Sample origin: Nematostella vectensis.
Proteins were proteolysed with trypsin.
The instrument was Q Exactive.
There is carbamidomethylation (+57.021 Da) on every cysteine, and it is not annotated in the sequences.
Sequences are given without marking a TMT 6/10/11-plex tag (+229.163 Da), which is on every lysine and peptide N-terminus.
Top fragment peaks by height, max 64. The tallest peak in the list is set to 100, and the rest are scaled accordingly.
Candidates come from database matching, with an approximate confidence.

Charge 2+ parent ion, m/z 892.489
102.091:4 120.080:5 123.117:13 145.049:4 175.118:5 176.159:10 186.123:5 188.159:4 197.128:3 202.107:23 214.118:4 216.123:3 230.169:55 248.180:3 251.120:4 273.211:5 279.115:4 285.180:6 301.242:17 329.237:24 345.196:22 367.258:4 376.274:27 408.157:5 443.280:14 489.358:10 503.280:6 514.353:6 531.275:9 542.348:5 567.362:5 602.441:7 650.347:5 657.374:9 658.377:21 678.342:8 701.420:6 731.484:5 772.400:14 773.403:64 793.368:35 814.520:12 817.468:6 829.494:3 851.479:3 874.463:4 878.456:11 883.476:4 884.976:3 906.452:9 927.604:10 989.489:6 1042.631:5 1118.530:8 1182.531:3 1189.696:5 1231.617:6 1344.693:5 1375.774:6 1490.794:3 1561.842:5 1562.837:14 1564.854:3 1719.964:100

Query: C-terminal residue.
Lysine (K).

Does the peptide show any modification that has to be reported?
Yes, record oxidation on M6.

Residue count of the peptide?
10 amino acid residues.

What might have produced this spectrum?
DWFDIM[Oxidation]ELIK
Confidence in the match: 99%
Other candidates: n/a

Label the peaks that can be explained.
F immonium 120.080 | whole tag 230.169 | b1+ 345.196 | y1+ 376.274 | y2+ 489.358 | a2+ 503.280 | b2+ 531.275 | y3+ 602.441 | a3+ 650.347 | b3+ 678.342 | y4+ 731.484 | b4+ 793.368 | y5-CH4SO+ 814.520 | a5+ 878.456 | precursor-H2O++ 883.476 | b5+ 906.452 | y6-CH4SO+ 927.604 | b6-CH4SO+ 989.489 | y7-CH4SO+ 1042.631 | b7-CH4SO+ 1118.530 | b7+ 1182.531 | y8-CH4SO+ 1189.696 | b8-CH4SO+ 1231.617 | b9-CH4SO+ 1344.693 | y9-CH4SO+ 1375.774

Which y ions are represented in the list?
y1, y2, y3 and y4.

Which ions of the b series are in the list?
b1, b2, b3, b4, b5 and b7.

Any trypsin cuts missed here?
Missed sites: 0.